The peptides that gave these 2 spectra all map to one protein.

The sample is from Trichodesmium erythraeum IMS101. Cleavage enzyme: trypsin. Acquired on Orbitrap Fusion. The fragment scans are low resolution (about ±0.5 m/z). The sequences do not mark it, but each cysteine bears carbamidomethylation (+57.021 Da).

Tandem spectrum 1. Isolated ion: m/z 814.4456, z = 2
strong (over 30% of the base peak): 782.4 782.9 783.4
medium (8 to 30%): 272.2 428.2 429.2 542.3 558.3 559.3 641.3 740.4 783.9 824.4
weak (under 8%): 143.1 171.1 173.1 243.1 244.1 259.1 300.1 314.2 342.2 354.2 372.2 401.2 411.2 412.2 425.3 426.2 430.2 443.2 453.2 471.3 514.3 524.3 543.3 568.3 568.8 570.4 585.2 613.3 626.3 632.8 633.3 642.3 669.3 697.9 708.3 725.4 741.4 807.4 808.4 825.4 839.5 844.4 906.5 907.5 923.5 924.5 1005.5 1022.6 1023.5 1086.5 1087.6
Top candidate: AVEELVVVVM(ox)DRPR (high, 99%)
Annotation: y2 at 272.2 | y3 at 428.2 | y4 at 543.3 | y9 at 1086.5 | b2 at 171.1 | b3 at 300.1 | b4 at 429.2 | b5 at 542.3 | b6 at 641.3 | b7 at 740.4 | b8 at 839.5 | b5-H2O at 524.3 | a2 at 143.1 | a4 at 401.2 | a5 at 514.3 | a6 at 613.3 | b4 isotope at 430.2 | b6 isotope at 642.3 | b7 isotope at 741.4 | y9 isotope at 1087.6

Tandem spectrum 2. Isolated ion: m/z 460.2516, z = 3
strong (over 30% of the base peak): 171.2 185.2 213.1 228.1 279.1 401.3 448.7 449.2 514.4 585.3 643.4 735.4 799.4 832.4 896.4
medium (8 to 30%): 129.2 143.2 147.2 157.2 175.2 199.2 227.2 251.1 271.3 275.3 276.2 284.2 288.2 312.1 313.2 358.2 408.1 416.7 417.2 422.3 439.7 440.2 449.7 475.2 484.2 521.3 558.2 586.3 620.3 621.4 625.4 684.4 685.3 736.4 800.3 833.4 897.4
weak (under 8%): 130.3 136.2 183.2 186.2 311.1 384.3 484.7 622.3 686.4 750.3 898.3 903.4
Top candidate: GGLLAAPDVYM(ox)KK (high, 99%)
Annotation: y1 at 147.2 | y2 at 275.3 | y4 at 585.3 | y5 at 684.4 | y6 at 799.4 | y7 at 896.4 | y7(2+) at 448.7 | y8(2+) at 484.2 | b3 at 228.1 | y7-H2O(2+) at 439.7 | a5 at 384.3 | y3 or y11(3+) at 422.3 | immonium Y at 136.2 | y4 isotope at 586.3 | y5 isotope at 685.3 | y6 isotope at 800.3 | y7 isotope at 897.4

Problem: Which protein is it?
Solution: D-fructose 1,6-bisphosphatase class 2/sedoheptulose 1,7-bisphosphatase (Tery_0948, Q117I5).

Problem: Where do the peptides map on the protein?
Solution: GGLLAAPDVYMKK (122-134), AVEELVVVVMDRPR (165-178).

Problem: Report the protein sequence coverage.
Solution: 27 of 345 residues, which is 8%.